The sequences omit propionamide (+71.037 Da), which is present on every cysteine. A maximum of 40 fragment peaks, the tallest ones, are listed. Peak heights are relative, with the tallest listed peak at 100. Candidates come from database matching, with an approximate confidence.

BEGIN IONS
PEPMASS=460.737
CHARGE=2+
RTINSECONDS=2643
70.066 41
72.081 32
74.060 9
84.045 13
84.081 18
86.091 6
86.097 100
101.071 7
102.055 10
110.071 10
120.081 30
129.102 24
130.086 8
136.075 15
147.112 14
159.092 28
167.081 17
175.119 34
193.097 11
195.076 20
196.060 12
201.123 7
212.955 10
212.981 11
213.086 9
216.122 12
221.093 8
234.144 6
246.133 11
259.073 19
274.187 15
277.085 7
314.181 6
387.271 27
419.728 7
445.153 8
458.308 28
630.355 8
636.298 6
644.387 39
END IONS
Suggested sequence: EM(+15.99)WALVR [confident, 99%]
Mods: oxidation on M2 | Elemental formula: C41H65N11O11S | Theoretical neutral mass: 919.4586 Da | Share of listed intensity explained: 54% | Backbone bonds with an ion: 5 of 6 | Protein's organism: Bos taurus | Neutral mass: 919.459 Da | Order not shown by the fragments: E1-M2
Ions assigned: L/I immonium = 86.097, y5 = 644.387, y1 = 175.119, V immonium = 72.081, W immonium = 159.092, y4 = 458.308, y3 = 387.271, b2-H2O = 259.073, y2 = 274.187, E-H2O immonium = 84.045, a1 = 102.055, b2-CH4SO = 213.086, b3-H2O = 445.153, b2 = 277.085, y5-NH3 2+ = 314.181

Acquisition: Organism: Bos taurus. Recorded for this sample: strain: German Holstein; material: kidney cortex and medulla; medium: total mixed ration, 15% crude protein. Enzymatic digestion was performed using trypsin. The instrument used was Q Exactive HF.